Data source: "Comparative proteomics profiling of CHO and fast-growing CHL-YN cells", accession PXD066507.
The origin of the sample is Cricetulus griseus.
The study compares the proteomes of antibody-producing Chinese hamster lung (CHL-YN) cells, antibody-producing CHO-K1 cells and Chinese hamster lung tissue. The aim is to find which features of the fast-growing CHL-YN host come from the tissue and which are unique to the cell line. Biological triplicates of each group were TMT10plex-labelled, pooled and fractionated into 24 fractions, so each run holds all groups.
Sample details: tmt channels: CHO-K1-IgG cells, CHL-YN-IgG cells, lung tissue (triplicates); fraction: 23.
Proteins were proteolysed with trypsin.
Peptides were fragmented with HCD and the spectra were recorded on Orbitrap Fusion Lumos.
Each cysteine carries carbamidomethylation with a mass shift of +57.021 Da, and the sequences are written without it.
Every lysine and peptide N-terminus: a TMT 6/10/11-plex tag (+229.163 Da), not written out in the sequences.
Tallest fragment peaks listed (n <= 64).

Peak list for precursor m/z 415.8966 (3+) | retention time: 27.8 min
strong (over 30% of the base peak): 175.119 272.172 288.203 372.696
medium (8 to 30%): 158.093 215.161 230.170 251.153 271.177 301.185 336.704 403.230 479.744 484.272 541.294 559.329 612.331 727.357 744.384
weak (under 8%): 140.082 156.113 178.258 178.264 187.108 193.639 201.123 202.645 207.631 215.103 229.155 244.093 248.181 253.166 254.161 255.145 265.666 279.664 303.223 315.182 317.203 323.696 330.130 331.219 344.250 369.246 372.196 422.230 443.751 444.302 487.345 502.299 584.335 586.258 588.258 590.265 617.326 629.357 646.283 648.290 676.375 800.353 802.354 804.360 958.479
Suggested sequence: RDGADVDLR
Reliability: confident
Theoretical neutral mass: 1244.6676 Da | Backbone bonds with an ion: 8 of 8 | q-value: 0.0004 | Precursor neutral mass: 1244.668 Da
Interpreted peaks: 158.093 y1-NH3, 175.119 y1, 187.108 int. DV-CO, 193.639 b1++, 215.103 int. DV, 230.170 intact tag, 244.093 int. DGA, 251.153 b2++, 271.177 y2-NH3, 279.664 b3++, 288.203 y2, 315.182 b4++, 330.130 int. DVD, 372.696 b5++, 403.230 y3, 422.230 b6++, 479.744 b7++, 484.272 b2-NH3, 502.299 y4, 541.294 b3-NH3, 612.331 b4-NH3, 617.326 y5, 629.357 b4, 727.357 b5-NH3, 744.384 b5, 958.479 b7